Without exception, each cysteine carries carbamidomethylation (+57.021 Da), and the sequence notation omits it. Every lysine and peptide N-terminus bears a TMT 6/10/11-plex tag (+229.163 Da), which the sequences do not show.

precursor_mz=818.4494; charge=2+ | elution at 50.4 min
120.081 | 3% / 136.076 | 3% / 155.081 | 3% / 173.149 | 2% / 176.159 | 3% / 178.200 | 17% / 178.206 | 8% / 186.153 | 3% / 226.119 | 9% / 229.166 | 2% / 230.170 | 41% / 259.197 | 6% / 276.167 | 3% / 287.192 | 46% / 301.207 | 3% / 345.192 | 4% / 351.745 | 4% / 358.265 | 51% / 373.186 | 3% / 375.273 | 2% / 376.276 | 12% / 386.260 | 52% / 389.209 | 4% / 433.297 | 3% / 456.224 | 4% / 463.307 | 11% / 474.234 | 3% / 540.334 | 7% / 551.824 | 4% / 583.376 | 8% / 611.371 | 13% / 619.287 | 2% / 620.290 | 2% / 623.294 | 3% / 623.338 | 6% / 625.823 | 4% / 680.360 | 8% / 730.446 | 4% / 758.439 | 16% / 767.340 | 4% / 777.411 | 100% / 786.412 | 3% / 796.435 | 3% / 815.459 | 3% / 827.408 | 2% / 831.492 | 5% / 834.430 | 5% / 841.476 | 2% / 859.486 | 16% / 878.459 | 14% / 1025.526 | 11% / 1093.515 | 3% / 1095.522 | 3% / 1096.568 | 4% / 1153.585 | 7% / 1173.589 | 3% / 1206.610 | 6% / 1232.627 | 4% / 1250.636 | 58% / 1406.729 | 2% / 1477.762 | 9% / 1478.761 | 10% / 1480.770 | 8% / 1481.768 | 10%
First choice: GVPGAFTPGCSK
Confidence in the match: 99%
Calculated mass: 1634.8856 Da
Mass error: -0.8 ppm
Cleavages seen: 11 of 11
Order not fixed by the main ion series: none
Labelled peaks:
| m/z | ion |
|---|---|
| 120.081 | imm. F |
| 155.081 | PG internal |
| 226.119 | PGA internal |
| 230.170 | intact tag |
| 259.197 | a1+ |
| 287.192 | b1+ |
| 358.265 | a2+ |
| 373.186 | PGAF internal |
| 376.276 | y1+ |
| 386.260 | b2+ |
| 463.307 | y2+ |
| 474.234 | PGAFT internal |
| 540.334 | b4+ |
| 583.376 | a5+ |
| 611.371 | b5+ |
| 623.338 | y3+ |
| 625.823 | y10++ |
| 680.360 | y4+ |
| 730.446 | a6+ |
| 758.439 | b6+ |
| 777.411 | y5+ |
| 831.492 | a7+ |
| 841.476 | b7-H2O+ |
| 859.486 | b7+ |
| 878.459 | y6+ |
| 1025.526 | y7+ |
| 1096.568 | y8+ |
| 1153.585 | y9+ |
| 1173.589 | b10+ |
| 1232.627 | y10-H2O+ |
| 1250.636 | y10+ |

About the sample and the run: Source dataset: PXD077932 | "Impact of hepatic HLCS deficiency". Organism(s): Mus musculus. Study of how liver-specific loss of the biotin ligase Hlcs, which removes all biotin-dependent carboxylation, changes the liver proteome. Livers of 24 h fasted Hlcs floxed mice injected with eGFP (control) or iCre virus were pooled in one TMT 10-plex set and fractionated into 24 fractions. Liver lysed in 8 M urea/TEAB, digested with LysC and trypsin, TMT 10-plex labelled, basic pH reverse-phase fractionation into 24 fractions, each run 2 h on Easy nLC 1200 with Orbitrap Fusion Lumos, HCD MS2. Recorded for this sample: run type: fraction series; material: liver; genotype: Hlcs floxed; time: 24 h fasted; tmt mix: eGFP-injected control and iCre-injected Hlcs liver knockout; fraction: 9. Digestion: trypsin. MS instrument: Orbitrap Fusion Lumos | fragmentation: HCD.